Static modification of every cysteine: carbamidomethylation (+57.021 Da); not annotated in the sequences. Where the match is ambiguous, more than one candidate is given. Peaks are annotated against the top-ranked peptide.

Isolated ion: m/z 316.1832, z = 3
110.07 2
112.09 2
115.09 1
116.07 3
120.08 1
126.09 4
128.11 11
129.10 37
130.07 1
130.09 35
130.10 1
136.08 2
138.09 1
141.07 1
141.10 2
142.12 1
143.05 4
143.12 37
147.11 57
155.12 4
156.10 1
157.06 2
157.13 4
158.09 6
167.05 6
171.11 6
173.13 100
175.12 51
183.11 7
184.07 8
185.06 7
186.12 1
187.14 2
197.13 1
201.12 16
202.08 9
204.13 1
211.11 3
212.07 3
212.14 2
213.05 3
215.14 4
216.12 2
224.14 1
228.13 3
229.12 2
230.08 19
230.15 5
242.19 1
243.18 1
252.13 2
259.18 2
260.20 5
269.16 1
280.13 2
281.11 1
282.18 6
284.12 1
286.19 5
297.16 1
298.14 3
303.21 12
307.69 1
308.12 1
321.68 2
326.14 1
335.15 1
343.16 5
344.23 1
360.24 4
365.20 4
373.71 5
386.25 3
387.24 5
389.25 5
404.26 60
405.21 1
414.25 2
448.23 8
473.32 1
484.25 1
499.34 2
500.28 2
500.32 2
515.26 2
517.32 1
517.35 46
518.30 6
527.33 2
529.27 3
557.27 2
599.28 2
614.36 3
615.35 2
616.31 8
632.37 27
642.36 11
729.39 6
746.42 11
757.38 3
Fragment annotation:
mz,ion
175.12,y1 +R
303.21,y2 +K
404.26,y3 +T
517.35,y4 +I
259.18,y4(2+)
632.37,y5 +D
746.42,y6 +N
373.71,y6(2+)
201.12,b2 +SL
158.09,y1-NH3
286.19,y2-NH3
386.25,y3-H2O
387.24,y3-NH3
499.34,y4-H2O
500.32,y4-NH3
614.36,y5-H2O
615.35,y5-NH3
307.69,y5-H2O(2+)
729.39,y6-NH3
365.20,y6-NH3(2+)
183.11,b2-H2O
297.16,b3-H2O
298.14,b3-NH3
173.13,a2
187.14,internal IT-CO
197.13,internal IT-H2O
202.08,internal ND-CO
212.14,internal TK-H2O
215.14,internal IT
228.13,internal LN
229.12,internal DI
230.08,internal ND
230.15,internal TK
343.16,internal LND
112.09,immonium R-NH3
Potential peptides:
1. SLNDITKR: 99%
Calculated monoisotopic mass: 945.5243 Da | Matched intensity: 56% | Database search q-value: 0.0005 | Protein match: ATP synthase peripheral stalk subunit OSCP, mitochondrial (Atp5po, Q9DB20) | Position in protein: 91-98 | Organism: Mus musculus | Precursor neutral mass: 945.528 Da | Stretches of unproven order: S1-L2

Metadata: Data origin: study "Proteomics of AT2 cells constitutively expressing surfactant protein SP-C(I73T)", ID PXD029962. The specimen is from Mus musculus. Conditions of this sample: strain: C57BL/6J; material: isolated lung alveolar type 2 cells; genotype: Sftpc I73T knock-in (I73T/CreERT). Proteolysis was carried out with trypsin. Which instrument and fragmentation? Q Exactive HF and HCD.